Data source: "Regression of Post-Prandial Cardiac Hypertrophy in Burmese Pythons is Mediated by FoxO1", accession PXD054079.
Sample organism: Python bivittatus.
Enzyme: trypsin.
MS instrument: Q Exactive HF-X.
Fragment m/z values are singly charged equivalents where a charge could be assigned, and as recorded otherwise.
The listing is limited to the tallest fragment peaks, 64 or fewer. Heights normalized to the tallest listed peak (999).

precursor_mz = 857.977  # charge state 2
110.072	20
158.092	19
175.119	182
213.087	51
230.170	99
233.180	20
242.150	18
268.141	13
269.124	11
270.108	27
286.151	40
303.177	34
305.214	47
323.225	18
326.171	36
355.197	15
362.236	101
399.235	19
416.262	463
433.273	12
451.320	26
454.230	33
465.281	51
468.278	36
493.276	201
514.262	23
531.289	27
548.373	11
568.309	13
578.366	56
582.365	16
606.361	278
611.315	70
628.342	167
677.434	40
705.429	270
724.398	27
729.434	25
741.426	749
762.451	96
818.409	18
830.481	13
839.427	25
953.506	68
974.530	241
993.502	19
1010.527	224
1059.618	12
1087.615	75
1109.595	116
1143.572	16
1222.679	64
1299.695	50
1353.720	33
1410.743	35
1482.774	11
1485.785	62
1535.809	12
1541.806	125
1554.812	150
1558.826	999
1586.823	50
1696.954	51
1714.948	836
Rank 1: (tmtpro)-GMLVGPDIPDIQR, probability 99%
Modifications: a TMTpro tag on the N-terminus | Bonds covered: 11 of 12 | Protein: Nebulette isoform X1 (NEBL, A0A9F2NVJ8) | Location: 570-582 | Measured neutral mass: 1713.939 Da | Order not fixed by the main ion series: P6-D7
Interpreted peaks:
- 175.119: y1
- 303.177: y2
- 416.262: y3
- 531.289: y4
- 628.342: y5
- 741.426: y6
- 953.506: y8
- 1010.527: y9
- 1109.595: y10
- 1222.679: y11
- 1353.720: y12
- 362.236: b1
- 493.276: b2
- 606.361: b3
- 705.429: b4
- 762.451: b5
- 974.530: b7
- 1087.615: b8
- 1299.695: b10
- 158.092: y1-NH3
- 286.151: y2-NH3
- 399.235: y3-NH3
- 514.262: y4-NH3
- 611.315: y5-NH3
- 724.398: y6-NH3
- 839.427: y7-NH3
- 993.502: y9-NH3
- 465.281: a2
- 578.366: a3
- 677.434: a4
- 1059.618: a8
- 1714.948: precursor
- 213.087: internal-PD
- 242.150: internal-IQ
- 270.108: internal-GPD
- 326.171: internal-PDI
- 454.230: internal-PDIQ
- 305.214: cleaved tag